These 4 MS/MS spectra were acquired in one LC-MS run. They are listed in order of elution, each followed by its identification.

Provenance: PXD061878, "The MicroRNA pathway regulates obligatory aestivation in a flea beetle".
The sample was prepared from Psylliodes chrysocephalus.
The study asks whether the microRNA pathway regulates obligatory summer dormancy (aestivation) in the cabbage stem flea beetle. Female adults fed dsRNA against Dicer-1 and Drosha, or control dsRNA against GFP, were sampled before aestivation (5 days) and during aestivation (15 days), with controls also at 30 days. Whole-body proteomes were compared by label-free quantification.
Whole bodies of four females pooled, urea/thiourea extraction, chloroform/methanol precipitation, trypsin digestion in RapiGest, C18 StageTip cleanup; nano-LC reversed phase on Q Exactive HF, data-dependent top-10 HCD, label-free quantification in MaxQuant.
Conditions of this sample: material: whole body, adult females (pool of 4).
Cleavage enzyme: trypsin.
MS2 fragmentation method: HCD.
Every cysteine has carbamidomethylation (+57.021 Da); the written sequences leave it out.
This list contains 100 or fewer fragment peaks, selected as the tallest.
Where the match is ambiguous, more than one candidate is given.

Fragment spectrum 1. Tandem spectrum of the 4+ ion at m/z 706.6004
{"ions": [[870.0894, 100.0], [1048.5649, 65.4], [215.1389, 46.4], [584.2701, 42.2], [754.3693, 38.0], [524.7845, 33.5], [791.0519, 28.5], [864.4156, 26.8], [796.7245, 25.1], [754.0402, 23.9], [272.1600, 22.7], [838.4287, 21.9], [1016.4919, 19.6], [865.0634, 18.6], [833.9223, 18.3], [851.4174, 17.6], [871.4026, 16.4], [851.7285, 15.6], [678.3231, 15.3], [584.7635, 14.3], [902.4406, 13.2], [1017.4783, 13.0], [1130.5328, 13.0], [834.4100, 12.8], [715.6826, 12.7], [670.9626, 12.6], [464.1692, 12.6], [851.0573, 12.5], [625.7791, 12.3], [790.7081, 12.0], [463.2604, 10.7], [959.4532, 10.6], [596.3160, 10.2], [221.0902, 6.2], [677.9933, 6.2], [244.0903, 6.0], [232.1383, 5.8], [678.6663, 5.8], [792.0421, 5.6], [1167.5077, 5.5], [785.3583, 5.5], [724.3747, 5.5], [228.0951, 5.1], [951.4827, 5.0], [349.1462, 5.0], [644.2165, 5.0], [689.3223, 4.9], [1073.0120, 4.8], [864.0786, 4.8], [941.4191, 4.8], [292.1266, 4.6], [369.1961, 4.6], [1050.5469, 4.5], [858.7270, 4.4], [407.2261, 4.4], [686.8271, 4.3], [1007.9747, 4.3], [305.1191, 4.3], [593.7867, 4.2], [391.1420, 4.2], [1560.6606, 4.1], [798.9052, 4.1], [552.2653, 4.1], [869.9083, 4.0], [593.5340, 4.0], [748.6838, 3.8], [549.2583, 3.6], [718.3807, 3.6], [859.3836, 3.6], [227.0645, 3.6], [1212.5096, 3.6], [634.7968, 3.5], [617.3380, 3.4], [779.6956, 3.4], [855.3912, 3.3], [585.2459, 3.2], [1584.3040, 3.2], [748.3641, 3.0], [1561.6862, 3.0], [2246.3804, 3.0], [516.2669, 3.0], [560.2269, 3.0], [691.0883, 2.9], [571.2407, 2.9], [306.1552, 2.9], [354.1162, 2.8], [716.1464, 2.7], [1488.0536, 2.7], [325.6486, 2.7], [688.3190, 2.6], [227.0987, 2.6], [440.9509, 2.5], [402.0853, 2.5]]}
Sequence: TIGYQDINNHACTTGKPINQGGIHGR isolated at M+1
Certainty: firm, 99%
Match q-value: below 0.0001
Neutral mass: 2822.372 Da (M+1 peak)
Fragment annotation:
215.1389	b2
221.0902	int. GY
232.1383	y2
244.0903	int. QD
272.1600	b3
292.1266	int. YQ
349.1462	int. GYQ
369.1961	y3
516.2669	y10-NH3²⁺
524.7845	y10²⁺
596.3160	y6
617.3380	y12²⁺
677.9933	y19³⁺
678.3231	y19³⁺ isotope
715.6826	y20³⁺
718.3807	y14²⁺
724.3747	y7
754.0402	y21³⁺
754.3693	y21³⁺ isotope
796.7245	y22³⁺
833.9223	y16²⁺
838.4287	y8
851.0573	y23³⁺
864.4156	b24³⁺
870.0894	y24³⁺
902.4406	y17²⁺
959.4532	y18²⁺
1007.9747	y19-NH3²⁺
1016.4919	y19²⁺
1048.5649	y10
1130.5328	y21²⁺

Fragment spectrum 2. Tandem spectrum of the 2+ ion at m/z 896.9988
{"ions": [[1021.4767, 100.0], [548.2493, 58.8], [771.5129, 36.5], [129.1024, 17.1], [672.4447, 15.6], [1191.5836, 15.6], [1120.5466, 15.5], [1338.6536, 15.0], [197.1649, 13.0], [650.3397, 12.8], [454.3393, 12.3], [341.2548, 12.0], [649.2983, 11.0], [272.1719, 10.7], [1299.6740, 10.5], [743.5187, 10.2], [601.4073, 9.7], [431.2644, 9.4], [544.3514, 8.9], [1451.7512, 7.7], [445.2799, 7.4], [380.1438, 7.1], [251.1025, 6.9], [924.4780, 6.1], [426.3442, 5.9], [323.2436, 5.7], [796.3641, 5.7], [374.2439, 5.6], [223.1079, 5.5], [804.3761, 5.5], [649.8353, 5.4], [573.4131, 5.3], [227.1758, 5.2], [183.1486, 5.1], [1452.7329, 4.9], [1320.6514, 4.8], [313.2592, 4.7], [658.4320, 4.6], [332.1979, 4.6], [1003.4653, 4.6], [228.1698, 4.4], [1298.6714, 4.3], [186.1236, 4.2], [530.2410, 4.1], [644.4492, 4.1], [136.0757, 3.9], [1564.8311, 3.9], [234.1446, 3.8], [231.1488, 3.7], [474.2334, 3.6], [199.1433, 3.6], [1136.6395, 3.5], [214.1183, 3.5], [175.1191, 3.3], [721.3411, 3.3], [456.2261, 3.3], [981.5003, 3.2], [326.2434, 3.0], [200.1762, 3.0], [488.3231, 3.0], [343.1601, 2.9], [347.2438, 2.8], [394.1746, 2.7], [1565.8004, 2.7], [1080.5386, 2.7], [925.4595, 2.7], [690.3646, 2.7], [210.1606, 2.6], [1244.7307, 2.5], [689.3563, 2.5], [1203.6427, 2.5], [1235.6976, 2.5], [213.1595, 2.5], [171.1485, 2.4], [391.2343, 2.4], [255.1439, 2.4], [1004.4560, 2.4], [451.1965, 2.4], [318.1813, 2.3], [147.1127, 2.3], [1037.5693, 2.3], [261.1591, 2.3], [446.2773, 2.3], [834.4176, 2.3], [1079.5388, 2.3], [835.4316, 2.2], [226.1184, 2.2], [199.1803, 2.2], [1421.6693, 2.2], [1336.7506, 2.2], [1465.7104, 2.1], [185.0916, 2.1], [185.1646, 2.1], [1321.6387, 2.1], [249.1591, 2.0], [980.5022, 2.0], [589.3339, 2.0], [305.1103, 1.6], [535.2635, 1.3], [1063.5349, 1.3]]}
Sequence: KVILFAVPGAFTPGCSK isolated at M+1
Certainty: firm, 99%
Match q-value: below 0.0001
Neutral mass: 1791.983 Da (M+1 peak)
Fragment annotation:
129.1024	y1-H2O
147.1127	y1
185.1646	int. VI-CO
199.1803	int. IL-CO
200.1762	a2
210.1606	b2-H2O
213.1595	int. VI
226.1184	int. PGA
227.1758	int. IL
228.1698	b2
234.1446	y2
261.1591	int. LF
313.2592	a3
318.1813	int. FAV
323.2436	b3-H2O
326.2434	int. VIL
332.1979	int. LFA
341.2548	b3
374.2439	int. ILF
394.1746	y3
426.3442	a4
431.2644	int. LFAV
445.2799	int. ILFA
451.1965	y4
454.3393	b4
474.2334	int. PGAFT
530.2410	y5-H2O
548.2493	y5
573.4131	a5
601.4073	b5
644.4492	a6
649.2983	y6
672.4447	b6
743.5187	a7
771.5129	b7
796.3641	y7
1003.4653	y10-H2O
1004.4560	y10-NH3
1021.4767	y10
1120.5466	y11
1191.5836	y12
1244.7307	b12
1320.6514	y13-H2O
1338.6536	y13
1564.8311	y15

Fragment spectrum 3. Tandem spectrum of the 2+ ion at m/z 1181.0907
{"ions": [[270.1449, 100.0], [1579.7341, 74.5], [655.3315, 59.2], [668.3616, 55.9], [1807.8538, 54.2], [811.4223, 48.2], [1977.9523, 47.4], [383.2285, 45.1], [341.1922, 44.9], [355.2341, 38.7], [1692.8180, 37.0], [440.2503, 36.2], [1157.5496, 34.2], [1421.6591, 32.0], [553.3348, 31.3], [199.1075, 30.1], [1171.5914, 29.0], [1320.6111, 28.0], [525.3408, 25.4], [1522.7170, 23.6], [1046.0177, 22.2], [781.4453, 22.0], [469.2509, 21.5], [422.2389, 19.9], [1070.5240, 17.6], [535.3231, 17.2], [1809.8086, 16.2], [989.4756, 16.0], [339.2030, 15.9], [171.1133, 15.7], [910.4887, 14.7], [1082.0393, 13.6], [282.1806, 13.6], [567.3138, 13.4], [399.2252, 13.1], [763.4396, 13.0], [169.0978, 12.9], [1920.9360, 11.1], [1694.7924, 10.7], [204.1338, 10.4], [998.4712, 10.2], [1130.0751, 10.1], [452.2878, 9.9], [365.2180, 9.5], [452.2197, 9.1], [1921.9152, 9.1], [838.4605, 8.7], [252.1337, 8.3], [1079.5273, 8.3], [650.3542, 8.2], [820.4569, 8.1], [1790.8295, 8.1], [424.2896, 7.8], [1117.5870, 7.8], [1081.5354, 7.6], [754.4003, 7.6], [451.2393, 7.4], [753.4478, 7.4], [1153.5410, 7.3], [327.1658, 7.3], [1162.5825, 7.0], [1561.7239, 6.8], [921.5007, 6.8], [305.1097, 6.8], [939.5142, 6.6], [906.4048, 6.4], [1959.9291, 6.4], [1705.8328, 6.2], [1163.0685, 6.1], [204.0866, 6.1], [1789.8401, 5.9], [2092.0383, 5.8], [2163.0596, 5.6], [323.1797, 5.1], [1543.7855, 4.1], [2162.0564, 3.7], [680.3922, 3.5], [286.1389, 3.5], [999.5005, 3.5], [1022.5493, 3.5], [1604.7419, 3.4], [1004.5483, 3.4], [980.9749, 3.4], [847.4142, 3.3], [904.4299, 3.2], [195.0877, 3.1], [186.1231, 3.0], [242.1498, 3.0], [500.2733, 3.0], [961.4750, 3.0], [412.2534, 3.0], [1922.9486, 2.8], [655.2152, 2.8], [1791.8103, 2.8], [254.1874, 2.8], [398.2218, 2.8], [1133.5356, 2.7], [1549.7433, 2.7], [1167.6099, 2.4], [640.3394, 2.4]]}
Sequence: TPAIGIDLGTTYSCVGVWQHGK isolated at M+1
Certainty: firm, 99%
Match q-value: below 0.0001
Neutral mass: 2360.167 Da (M+1 peak)
Fragment annotation:
169.0978	int. PA
171.1133	a2
186.1231	y2-H2O
195.0877	int. HG
199.1075	b2
204.1338	y2
242.1498	a3
252.1337	b3-H2O
270.1449	b3
282.1806	int. PAI
286.1389	int. GID
323.1797	y3-H2O
339.2030	int. PAIG
341.1922	y3
355.2341	a4
365.2180	b4-H2O
383.2285	b4
399.2252	int. IGID
412.2534	a5
422.2389	b5-H2O
440.2503	b5
451.2393	y4-H2O
452.2197	y4-NH3
452.2878	int. PAIGI
469.2509	y4
525.3408	a6
535.3231	b6-H2O
553.3348	b6
567.3138	int. PAIGID
650.3542	b7-H2O
655.3315	y5
668.3616	b7
753.4478	a8
754.4003	y6
763.4396	b8-H2O
781.4453	b8
811.4223	y7
820.4569	b9-H2O
838.4605	b9
904.4299	y16²⁺
910.4887	y8
921.5007	b10-H2O
939.5142	b10
980.9749	y18-NH3²⁺
989.4756	y18²⁺
1022.5493	b11-H2O
1046.0177	y19²⁺
1070.5240	y9
1081.5354	y20²⁺
1082.0393	y20²⁺ isotope
1130.0751	y21²⁺
1157.5496	y10
1171.5914	precursor-H2O²⁺
1320.6111	y11
1421.6591	y12
1522.7170	y13
1549.7433	b15
1561.7239	y14-H2O
1579.7341	y14
1692.8180	y15
1705.8328	b17
1789.8401	y16-H2O
1790.8295	y16-NH3
1807.8538	y16
1920.9360	y17
1959.9291	y18-H2O
1977.9523	y18
2162.0564	y20
2163.0596	y20 isotope

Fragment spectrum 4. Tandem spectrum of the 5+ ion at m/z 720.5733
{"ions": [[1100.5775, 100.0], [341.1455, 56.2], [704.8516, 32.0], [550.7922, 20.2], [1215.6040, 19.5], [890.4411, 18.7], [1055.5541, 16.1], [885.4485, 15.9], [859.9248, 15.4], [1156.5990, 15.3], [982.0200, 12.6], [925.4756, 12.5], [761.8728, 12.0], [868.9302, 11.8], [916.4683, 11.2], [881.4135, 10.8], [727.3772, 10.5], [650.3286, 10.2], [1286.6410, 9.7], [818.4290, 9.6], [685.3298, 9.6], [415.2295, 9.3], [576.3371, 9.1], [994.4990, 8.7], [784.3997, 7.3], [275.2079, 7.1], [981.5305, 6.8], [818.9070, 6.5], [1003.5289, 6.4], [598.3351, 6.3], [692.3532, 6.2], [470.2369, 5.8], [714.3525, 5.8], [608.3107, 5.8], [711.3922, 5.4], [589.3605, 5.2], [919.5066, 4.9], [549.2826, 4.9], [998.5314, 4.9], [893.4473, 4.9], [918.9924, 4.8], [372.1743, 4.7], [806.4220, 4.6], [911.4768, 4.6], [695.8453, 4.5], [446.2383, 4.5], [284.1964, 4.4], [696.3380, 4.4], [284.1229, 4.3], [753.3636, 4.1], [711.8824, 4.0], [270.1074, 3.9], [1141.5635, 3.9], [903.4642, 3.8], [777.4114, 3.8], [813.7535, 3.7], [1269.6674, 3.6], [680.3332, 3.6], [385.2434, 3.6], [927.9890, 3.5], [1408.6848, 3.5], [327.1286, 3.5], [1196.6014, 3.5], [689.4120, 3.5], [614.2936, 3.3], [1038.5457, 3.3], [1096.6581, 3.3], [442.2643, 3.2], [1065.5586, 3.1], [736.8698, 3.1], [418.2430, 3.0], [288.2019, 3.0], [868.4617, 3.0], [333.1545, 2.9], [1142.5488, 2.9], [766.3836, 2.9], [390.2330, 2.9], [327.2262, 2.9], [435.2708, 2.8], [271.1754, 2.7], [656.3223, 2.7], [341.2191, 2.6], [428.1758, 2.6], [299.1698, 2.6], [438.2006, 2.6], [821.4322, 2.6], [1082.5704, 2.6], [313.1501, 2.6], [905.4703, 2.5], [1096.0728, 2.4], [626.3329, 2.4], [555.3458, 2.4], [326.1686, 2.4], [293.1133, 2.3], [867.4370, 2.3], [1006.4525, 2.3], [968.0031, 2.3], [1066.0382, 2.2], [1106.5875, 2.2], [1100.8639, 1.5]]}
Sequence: IEEYFSDKLPHLYTLILNPDNTYEISVDKK isolated at M+1
Certainty: good, 95%
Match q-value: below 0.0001
Neutral mass: 3597.830 Da (M+1 peak)
Fragment annotation:
275.2079	y2
327.1286	int. NPD
341.2191	int. ILN
372.1743	b3
390.2330	y3
428.1758	int. PDNT
470.2369	y12³⁺
576.3371	y5
656.3223	y11²⁺
680.3332	b11²⁺
689.4120	y6
695.8453	y12-H2O²⁺
696.3380	y12-NH3²⁺
704.8516	y12²⁺
736.8698	b12²⁺
753.3636	y13-NH3²⁺
761.8728	y13²⁺
818.4290	y14²⁺
859.9248	b14-H2O²⁺
868.9302	b14²⁺
916.4683	b15-H2O²⁺
925.4756	b15²⁺
981.5305	y8
982.0200	b16²⁺
1038.5457	b17²⁺
1065.5586	y9-NH3
1082.5704	y9
1196.6014	y10
1408.6848	y12